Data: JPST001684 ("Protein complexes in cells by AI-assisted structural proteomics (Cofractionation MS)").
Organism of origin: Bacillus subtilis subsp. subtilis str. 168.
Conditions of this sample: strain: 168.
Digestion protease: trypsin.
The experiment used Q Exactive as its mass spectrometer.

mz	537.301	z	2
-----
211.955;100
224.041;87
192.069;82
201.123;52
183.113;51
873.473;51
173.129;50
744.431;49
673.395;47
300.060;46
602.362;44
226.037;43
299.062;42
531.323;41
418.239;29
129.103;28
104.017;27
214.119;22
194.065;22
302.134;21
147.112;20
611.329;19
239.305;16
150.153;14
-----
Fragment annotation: {"y4": 418.24, "y5 +L": 531.32, "y6 +A": 602.36, "y7 +A": 673.40, "y8 +A": 744.43, "y9 +E": 873.47, "b2 +VT": 201.12, "b2-H2O": 183.11, "a2": 173.13, "internal-AAA": 214.12, "internal-TEA": 302.13}
Ranking: {"VTEAAALASAR[+14.0157]": "probable, 85%"}
PTMs: methylation on R11
Formula: C45H80N14O16
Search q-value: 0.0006
Order taken from the database: V1-T2, A8-R11